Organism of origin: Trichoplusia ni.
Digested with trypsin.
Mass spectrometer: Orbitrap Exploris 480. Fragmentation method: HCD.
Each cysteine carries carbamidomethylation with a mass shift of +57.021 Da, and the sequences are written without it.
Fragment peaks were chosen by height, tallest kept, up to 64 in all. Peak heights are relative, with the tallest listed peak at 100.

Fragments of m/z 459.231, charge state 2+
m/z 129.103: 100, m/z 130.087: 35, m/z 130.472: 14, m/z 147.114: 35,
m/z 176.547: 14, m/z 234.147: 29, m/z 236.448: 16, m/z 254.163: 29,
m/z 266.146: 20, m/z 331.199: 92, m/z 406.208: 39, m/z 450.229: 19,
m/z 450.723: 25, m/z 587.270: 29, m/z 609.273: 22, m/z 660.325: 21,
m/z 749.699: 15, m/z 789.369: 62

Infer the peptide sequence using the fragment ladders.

Since the precursor at m/z 459.231 has charge 2+, its neutral mass is 916.447 Da.

y ladder from the C-terminus, baseline water + proton = 19.018:
y1 147.114: +128.096 = K
y2 234.147: +87.033 = S
y3 331.199: +97.052 = P
y(n) 660.325: +329.126 = a gap (residues unknown)
y(n) 789.369: +129.044 = E
Going from the last y ion to the whole peptide (MH+): 128.09 = K

What the steps support is KE[329.126 Da]PSK; they leave the rest open.

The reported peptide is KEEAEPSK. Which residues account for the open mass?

EAE weighs 329.122, for the gap of 329.126.
Whole peptide: calculated 916.450 Da, measured 916.447.

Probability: 0.99
Labelled peaks: y_1+ at 147.114; y_2+ at 234.147; y_3+ at 331.199; y_5++ at 266.146; y_6+ at 660.325; y_7+ at 789.369; b_5+ at 587.270; y_1-H2O+ at 129.103; y_1-NH3+ at 130.087; p-H2O++ at 450.229; p-NH3++ at 450.723